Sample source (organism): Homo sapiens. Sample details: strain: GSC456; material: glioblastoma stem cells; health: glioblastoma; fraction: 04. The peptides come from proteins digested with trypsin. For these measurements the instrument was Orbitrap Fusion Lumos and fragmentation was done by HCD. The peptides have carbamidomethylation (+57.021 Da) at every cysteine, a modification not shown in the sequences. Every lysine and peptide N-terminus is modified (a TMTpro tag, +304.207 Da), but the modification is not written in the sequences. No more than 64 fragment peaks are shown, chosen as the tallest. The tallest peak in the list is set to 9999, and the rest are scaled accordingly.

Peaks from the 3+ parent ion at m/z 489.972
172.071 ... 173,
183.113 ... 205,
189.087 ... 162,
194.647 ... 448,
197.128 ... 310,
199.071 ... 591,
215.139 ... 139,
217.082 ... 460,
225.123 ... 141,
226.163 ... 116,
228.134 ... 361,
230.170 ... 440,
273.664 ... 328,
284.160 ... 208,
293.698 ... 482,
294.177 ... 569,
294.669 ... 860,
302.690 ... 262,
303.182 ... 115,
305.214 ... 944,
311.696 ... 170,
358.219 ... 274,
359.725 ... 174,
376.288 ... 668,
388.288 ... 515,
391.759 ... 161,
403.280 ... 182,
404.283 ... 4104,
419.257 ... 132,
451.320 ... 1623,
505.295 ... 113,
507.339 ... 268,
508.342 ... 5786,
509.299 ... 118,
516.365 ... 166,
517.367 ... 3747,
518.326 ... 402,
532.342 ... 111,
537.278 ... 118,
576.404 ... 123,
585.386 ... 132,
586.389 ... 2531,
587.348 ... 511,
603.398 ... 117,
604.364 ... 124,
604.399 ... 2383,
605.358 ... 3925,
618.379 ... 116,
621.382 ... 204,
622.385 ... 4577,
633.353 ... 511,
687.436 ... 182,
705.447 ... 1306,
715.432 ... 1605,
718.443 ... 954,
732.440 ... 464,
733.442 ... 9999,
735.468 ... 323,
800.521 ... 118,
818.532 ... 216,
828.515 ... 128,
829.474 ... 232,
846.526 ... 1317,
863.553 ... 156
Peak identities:
- 451.32: y1
- 226.16: y1++
- 508.34: y2
- 622.39: y3
- 311.70: y3++
- 735.47: y4
- 404.28: b1
- 517.37: b2
- 604.40: b3
- 733.44: b4
- 846.53: b5
- 605.36: y3-NH3
- 303.18: y3-NH3++
- 718.44: y4-NH3
- 359.73: y4-NH3++
- 586.39: b3-H2O
- 715.43: b4-H2O
- 828.52: b5-H2O
- 376.29: a1
- 576.40: a3
- 705.45: a4
- 818.53: a5
- 172.07: int. NG
- 189.09: int. SE-CO
- 199.07: int. SE-H2O
- 217.08: int. SE
- 228.13: int. LN
- 305.21: intact tag
Proposed peptides:
* VISELNGK - 0.99
Elemental formula: C53[13C]14H116N12[15N]4O19
Calculated monoisotopic mass: 1466.8954 Da
Intensity explained: 83%
Cleavages seen: 7 of 7
Source protein: Large ribosomal subunit protein P2 (RPLP2, P05387)
Position in protein: 42-49
Precursor neutral mass: 1466.894 Da
Order not shown by the fragments: none